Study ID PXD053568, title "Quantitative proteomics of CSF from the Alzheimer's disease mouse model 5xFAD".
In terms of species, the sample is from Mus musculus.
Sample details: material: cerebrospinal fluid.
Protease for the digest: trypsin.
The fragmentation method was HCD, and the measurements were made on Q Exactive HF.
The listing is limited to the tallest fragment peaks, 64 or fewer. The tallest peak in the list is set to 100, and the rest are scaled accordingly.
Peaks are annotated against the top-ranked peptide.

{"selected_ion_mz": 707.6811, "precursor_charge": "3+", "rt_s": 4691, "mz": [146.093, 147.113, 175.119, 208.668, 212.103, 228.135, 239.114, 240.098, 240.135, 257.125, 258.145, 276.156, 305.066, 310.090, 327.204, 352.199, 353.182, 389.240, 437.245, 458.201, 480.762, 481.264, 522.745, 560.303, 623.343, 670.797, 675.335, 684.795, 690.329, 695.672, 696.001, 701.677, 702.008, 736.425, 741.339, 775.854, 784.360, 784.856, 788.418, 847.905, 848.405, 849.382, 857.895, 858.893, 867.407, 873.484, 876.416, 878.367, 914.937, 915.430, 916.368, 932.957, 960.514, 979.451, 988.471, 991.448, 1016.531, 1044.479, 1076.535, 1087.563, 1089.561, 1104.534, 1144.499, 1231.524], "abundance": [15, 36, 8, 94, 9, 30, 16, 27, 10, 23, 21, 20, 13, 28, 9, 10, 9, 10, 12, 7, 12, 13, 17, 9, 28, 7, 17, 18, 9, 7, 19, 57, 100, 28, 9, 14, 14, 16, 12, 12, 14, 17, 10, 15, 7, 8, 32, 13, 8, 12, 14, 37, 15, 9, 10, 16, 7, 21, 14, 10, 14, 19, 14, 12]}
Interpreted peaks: 147.113 y1 +K; 276.156 y2 +E; 389.240 y3 +L; 623.343 y5 +SF; 736.425 y6 +L; 873.484 y7 +H; 437.245 y7^2+; 960.514 y8 +S; 480.762 y8^2+; 1089.561 y9 +E; 847.905 y15^2+; 876.416 y16^2+ +G; 932.957 y17^2+ +L; 257.125 b2 +QQ; 258.145 y2-18; 690.329 y12-17^2+; 867.407 y16-18^2+; 988.471 y18-17^2+; 239.114 b2-18; 240.098 b2-17; 352.199 b3-18; 353.182 b3-17; 1144.499 b11-17; 1231.524 b12-17; 684.795 b13-17^2+; 741.339 b14-17^2+; 784.360 b15-18^2+; 784.856 b15-17^2+; 857.895 b16-18^2+; 914.937 b17-17^2+; 979.451 b18-17^2+; 701.677 prec-18^3+; 702.008 prec-17^3+; 212.103 internal PN; 481.264 y8^2+ M+1; 848.405 y15^2+ M+1
Sequence: QQLGPNSGEVESHLSFLEK, carrying a sodium ion in place of a proton (+21.982 Da) at an undetermined site [fairly confident]
From protein: Apolipoprotein A-IV (Apoa4, P06728) | Protein positions: 327-345 | Precursor neutral mass: 2120.021 Da